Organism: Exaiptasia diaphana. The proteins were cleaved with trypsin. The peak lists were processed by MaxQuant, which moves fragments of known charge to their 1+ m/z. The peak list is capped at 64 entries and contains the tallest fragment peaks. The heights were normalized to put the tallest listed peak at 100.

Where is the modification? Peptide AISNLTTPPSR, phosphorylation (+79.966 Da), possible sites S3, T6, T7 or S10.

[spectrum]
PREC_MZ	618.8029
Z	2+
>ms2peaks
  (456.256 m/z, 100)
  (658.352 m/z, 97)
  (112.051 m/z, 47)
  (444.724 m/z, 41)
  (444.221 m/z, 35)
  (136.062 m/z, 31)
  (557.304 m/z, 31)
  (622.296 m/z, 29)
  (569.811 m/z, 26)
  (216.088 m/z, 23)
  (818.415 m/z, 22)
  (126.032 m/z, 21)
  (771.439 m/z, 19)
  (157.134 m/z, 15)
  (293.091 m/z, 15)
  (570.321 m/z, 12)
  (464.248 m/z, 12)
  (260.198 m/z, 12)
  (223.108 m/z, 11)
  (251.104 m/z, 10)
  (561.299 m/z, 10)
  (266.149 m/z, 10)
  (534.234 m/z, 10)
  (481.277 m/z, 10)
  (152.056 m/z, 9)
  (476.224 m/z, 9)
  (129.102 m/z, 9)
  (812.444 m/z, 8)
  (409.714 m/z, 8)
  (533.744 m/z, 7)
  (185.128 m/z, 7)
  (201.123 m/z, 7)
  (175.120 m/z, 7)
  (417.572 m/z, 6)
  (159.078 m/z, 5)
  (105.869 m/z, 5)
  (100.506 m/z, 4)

S3 is the modified position, so the peptide reads AIS(ph)NLTTPPSR. Placement on S3 fits y(6) at 658.352 and y(7) at 771.439; placement on T6 does not. Fits S3, not T7: y(5) at 557.304, y(6) at 658.352 and y(7) at 771.439. Ion(s) y(4) at 456.256, y(5) at 557.304 and y(6) at 658.352: match for S3, no match for S10.

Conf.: 99%
Identified fragments:
m/z 175.12: y(1)
m/z 456.26: y(4)
m/z 557.30: y(5)
m/z 658.35: y(6)
m/z 771.44: y(7)
m/z 185.13: b(2)
m/z 481.28: b(5)-H3PO4
m/z 157.13: a(2)
m/z 569.81: precursor-H3PO4++